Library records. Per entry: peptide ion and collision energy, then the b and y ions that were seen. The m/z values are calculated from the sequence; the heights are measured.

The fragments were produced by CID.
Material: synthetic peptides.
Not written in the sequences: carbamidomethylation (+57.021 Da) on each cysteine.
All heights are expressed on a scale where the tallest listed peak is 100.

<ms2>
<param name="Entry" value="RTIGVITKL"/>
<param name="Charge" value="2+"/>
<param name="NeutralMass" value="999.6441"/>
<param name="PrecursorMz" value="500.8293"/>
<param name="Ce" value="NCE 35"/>
<mzs>260.1969 361.2445 371.2401 428.2616 435.2820 474.3286 527.3300 573.3970 640.4141 741.4617 743.5026 844.5502 869.5567</mzs>
<intensities>17 17 10 2 24 13 33 1 93 100 1 2 12</intensities>
<annotation>"y2" "y3" "b3" "b4" "b8++" "y4" "b5" "y5" "b6" "b7" "y7" "y8" "b8"</annotation>
</ms2>

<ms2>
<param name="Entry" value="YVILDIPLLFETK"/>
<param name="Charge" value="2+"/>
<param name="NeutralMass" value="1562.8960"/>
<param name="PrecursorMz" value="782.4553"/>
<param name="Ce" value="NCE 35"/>
<mzs>248.1605 263.1390 376.2231 377.2031 424.2498 489.3072 524.2715 538.3054 594.8474 604.3341 637.3555 651.3894 717.4182 750.4396 814.4709 847.4924 927.5550 960.5764 1040.6390 1075.6034 1187.7075 1188.6875 1301.7715 1316.7500 1417.7977</mzs>
<intensities>2 20 21 10 2 11 16 3 2 25 8 27 38 8 2 100 5 24 7 57 4 38 21 2 2</intensities>
<annotation>"y2" "b2" "b3" "y3" "y7++" "b4" "y4" "y9++" "y10++" "b5" "y5" "y11++" "b6" "y6" "b7" "y7" "b8" "y8" "b9" "y9" "b10" "y10" "y11" "b11" "b12"</annotation>
</ms2>

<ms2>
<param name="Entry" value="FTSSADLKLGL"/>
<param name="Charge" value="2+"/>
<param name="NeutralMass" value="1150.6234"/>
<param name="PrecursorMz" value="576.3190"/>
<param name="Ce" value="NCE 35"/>
<mzs>189.1234 249.1234 302.2074 336.1554 423.1874 430.3024 452.2609 482.2609 494.2245 502.7848 510.7717 543.3865 609.2515 658.4134 722.3356 729.4505 816.4825 850.4305 903.5146 963.5146 1004.5623 1020.5360</mzs>
<intensities>8 31 11 1 4 32 15 2 13 11 63 26 12 54 10 29 23 16 100 17 6 18</intensities>
<annotation>"y2" "b2" "y3" "b3" "b4" "y4" "y9++" "b9++" "b5" "y10++" "b10++" "y5" "b6" "y6" "b7" "y7" "y8" "b8" "y9" "b9" "y10" "b10"</annotation>
</ms2>